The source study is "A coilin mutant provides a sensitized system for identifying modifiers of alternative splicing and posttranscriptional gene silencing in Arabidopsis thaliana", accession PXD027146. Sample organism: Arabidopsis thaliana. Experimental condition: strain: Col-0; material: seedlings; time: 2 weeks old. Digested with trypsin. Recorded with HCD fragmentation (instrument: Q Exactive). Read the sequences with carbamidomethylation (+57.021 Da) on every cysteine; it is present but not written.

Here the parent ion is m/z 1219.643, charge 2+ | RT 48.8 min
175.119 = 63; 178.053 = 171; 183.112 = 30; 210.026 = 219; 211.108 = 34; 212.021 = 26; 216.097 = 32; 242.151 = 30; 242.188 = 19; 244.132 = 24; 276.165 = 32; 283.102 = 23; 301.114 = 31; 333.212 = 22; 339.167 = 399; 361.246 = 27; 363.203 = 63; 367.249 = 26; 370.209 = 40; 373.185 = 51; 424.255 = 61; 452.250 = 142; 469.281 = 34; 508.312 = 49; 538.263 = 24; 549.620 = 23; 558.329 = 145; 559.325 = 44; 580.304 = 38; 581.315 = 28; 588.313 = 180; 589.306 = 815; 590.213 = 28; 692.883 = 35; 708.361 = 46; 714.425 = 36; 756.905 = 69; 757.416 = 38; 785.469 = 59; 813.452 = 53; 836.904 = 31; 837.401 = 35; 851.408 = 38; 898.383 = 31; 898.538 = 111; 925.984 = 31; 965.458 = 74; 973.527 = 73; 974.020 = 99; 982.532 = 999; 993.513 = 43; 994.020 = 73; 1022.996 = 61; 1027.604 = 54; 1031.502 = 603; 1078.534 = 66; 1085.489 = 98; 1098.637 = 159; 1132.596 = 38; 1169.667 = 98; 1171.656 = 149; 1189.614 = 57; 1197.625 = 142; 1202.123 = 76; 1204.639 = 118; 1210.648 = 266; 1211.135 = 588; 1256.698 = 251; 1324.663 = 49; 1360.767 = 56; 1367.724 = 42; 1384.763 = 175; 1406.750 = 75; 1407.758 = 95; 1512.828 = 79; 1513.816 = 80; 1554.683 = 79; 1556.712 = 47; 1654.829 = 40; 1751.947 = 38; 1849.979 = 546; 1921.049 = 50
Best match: SSSGLRPSKTLFVINFDAQNTR
Estimated probability: 90%
Mods: none; Calculated monoisotopic mass: 2437.2714 Da; Matched intensity: 33%; Bonds covered: 9 of 21; Order not shown by the fragments: S1-R6, P7-L11, F12-V13, F16-D17, Q19-N20
Assigned peaks: 175.119 [y1] | 276.165 [y2] | 589.306 [y5] | 851.408 [y7] | 965.458 [y8] | 1078.534 [y9] | 1324.663 [y11] | 925.984 [y16²⁺] | 588.313 [b6] | 1360.767 [b13] | 1849.979 [b17] | 1921.049 [b18] | 1132.596 [b21²⁺] | 373.185 [y3-NH3] | 301.114 [b4-H2O] | 1210.648 [prec-H2O²⁺] | 1211.135 [prec-NH3²⁺] | 367.249 [LRP internal]